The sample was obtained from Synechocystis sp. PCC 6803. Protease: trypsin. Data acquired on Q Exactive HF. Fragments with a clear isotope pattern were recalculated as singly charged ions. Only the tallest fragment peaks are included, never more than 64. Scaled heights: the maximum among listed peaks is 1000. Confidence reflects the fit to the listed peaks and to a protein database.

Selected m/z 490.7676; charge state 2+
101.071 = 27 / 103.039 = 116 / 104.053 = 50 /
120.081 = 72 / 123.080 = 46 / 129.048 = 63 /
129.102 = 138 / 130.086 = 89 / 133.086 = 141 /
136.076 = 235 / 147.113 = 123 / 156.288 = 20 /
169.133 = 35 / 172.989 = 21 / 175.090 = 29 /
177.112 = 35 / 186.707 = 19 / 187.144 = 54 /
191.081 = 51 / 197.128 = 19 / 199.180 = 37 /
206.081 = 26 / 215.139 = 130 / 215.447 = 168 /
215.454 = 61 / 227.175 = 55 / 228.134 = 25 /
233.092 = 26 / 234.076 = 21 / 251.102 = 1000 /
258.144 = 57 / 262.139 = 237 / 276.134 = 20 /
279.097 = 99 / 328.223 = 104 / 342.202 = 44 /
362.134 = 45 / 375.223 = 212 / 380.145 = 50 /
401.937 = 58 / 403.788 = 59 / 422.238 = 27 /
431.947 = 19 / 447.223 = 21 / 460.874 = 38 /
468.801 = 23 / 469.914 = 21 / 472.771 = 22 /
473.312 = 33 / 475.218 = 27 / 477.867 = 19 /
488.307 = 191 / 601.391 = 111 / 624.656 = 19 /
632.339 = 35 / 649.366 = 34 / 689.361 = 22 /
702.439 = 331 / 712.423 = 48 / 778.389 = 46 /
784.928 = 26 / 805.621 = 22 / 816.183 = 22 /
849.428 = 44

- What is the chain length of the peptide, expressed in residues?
  Residues: 8.

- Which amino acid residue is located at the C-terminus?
  K, lysine.

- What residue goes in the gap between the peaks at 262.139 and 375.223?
  The difference is 113.084, which corresponds to leucine or isoleucine (L/I), residue mass 113.084.

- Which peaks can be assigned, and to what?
  147.11: y1 +K
262.14: y2 +D
375.22: y3 +I
488.31: y4 +I
601.39: y5 +L
702.44: y6 +T
279.10: b2 +DY
380.15: b3 +T
129.10: y1-H2O
130.09: y1-NH3
362.13: b3-H2O
475.22: b4-H2O
251.10: a2
187.14: internal TL-CO
197.13: internal TL-H2O
199.18: internal LI-CO
215.14: internal TL
227.18: internal LI
328.22: internal TLI
342.20: internal IID
136.08: immonium Y

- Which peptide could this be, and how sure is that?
  DYTLIIDK [confident, 99%]

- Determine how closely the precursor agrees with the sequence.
  Compared with the calculated m/z (490.7686), the error amounts to -2.0 ppm.

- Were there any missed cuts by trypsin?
  The peptide contains none.